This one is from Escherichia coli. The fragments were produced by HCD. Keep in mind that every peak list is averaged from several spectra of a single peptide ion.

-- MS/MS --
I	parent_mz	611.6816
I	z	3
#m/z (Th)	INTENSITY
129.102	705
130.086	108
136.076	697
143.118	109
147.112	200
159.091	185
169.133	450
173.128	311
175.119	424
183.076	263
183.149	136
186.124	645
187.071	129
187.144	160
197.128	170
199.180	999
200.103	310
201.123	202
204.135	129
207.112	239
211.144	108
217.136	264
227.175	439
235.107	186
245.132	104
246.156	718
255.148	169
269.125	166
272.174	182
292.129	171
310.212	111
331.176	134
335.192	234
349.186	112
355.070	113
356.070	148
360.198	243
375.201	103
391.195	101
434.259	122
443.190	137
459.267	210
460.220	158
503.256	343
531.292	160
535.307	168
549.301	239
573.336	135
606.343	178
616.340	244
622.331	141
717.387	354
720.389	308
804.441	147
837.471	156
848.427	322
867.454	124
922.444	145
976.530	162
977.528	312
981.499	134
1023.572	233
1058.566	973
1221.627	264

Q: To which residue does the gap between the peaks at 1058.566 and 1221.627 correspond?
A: Between the peaks lies a gap of 163.061, matching tyrosine (Y), for which the residue mass is 163.063.

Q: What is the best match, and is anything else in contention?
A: ILTVGKYPLMTLQEAR (very high)

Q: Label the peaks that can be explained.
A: 136.076 -> immonium Y, 175.119 -> y1, 199.180 -> a2, 227.175 -> b2, 246.156 -> y2, 310.212 -> b3-H2O, 349.186 -> int(GKY), 375.201 -> y3, 459.267 -> int(LMTL), 503.256 -> y4, 616.340 -> y5, 717.387 -> y6, 848.427 -> y7, 1058.566 -> y9, 1221.627 -> y10

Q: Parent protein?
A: Prophage integrase IntS (intS, P37326), residues 49 to 64.

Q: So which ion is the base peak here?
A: m/z 199.180 corresponds to a2, i.e. the first 2 residues (IL), charge 1+, minus CO.